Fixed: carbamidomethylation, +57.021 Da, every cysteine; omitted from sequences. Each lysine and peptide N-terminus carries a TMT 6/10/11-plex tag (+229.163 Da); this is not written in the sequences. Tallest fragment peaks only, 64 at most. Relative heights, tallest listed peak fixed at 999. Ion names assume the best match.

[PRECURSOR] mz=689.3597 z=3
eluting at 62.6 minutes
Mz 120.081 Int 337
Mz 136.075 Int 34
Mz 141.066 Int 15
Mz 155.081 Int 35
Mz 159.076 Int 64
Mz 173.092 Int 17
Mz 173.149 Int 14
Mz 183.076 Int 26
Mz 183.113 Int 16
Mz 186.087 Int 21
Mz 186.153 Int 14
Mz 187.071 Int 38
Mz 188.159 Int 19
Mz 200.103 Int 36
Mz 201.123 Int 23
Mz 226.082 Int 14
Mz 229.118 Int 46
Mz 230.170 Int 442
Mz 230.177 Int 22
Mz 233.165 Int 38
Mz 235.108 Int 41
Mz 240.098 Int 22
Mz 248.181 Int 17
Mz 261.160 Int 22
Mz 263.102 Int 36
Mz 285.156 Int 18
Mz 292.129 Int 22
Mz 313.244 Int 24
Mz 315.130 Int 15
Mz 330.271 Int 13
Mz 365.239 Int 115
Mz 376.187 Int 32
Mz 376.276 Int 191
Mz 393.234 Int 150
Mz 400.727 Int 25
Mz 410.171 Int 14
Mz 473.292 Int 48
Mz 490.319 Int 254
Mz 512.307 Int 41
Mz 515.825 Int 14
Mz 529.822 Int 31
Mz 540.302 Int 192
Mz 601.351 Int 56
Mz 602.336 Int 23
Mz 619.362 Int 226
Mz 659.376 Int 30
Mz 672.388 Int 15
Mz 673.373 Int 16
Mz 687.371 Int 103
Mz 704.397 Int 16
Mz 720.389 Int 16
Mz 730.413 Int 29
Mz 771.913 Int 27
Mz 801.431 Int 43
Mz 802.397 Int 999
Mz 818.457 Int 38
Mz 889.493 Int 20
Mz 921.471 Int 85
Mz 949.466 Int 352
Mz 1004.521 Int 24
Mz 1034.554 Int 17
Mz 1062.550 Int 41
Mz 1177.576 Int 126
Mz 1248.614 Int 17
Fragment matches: 376.276: y1; 490.319: y2; 619.362: y3; 818.457: y5; 889.493: y6; 1004.521: y7; 393.234: b1; 540.302: b2; 687.371: b3; 802.397: b4; 949.466: b5; 1062.550: b6; 1177.576: b7; 1248.614: b8; 473.292: y2-NH3; 601.351: y3-H2O; 602.336: y3-NH3; 672.388: y4-H2O; 673.373: y4-NH3; 801.431: y5-NH3; 400.727: y5-H2O²⁺; 365.239: a1; 512.307: a2; 659.376: a3; 921.471: a5; 1034.554: a6; 159.076: internal-DA-CO; 187.071: internal-DA; 200.103: internal-AQ; 201.123: internal-LD-CO; 229.118: internal-LD; 233.165: internal-FL-CO; 235.108: internal-FD-CO; 261.160: internal-FL; 263.102: internal-FD; 315.130: internal-DAQ; 376.187: internal-DFL; 410.171: internal-FFD; 120.081: imm F; 136.075: imm Y; 230.170: cleaved tag
Match: YFFDFLDAQAENK
Est. probability: 99%
Modifications: only the fixed ones
Monoisotopic mass: 2065.0562 Da
Precursor error: +0.5 ppm
Bonds covered: 11 of 12
From protein: Plexin C1 (Plxnc1, A0A8I5ZKT8)
Protein positions: 1577-1589
Taxon: Rattus norvegicus
Measured neutral mass: 2065.057 Da

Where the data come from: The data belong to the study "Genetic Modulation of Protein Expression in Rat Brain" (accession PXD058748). The biological material was derived from Rattus norvegicus. Recorded for this sample: material: whole brain. The sample was digested using trypsin. The instrument was Orbitrap Fusion, and the fragmentation method was HCD.